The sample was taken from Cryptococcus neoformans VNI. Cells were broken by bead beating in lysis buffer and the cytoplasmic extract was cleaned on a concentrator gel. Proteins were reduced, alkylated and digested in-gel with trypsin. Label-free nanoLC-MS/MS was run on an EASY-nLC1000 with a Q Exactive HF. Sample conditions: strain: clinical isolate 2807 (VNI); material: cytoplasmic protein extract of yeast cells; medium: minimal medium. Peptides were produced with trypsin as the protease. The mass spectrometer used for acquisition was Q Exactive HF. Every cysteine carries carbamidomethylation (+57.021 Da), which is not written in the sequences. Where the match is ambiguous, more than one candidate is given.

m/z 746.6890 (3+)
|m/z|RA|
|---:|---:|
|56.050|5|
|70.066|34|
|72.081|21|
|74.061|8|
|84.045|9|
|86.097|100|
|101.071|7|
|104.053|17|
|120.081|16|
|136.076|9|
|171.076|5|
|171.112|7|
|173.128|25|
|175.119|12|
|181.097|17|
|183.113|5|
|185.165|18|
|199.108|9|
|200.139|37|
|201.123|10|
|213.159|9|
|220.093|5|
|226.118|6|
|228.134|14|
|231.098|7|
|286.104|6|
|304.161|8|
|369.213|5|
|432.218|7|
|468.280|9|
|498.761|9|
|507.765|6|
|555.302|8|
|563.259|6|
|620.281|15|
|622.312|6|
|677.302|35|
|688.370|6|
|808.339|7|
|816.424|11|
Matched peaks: 175.119 (y1) | 304.161 (y2) | 432.218 (y3) | 563.259 (y4) | 620.281 (y5) | 677.302 (y6) | 808.339 (y7) | 369.213 (b4) | 468.280 (b5) | 688.370 (b7) | 816.424 (b8) | 171.112 (int AV) | 173.128 (int LS-CO) | 181.097 (int PT-H2O) | 183.113 (int LS-H2O) | 199.108 (int PT) | 201.123 (int LS) | 226.118 (int QP) | 228.134 (int AVG) | 70.066 (P immonium) | 72.081 (V immonium) | 74.061 (T immonium) | 84.045 (E-H2O immonium) | 86.097 (L/I immonium) | 101.071 (Q immonium) | 104.053 (M immonium) | 136.076 (Y immonium)
Leading candidate: IPSAVGYQPTLSTDMGGMQER (prob. 0.98)
Elemental formula: C94H152N26O33S2; Theoretical neutral mass: 2237.0457 Da; Share of listed intensity explained: 75%; From protein: ATP synthase subunit beta (CNAG_05918, J9VPP7); Taxon: Cryptococcus neoformans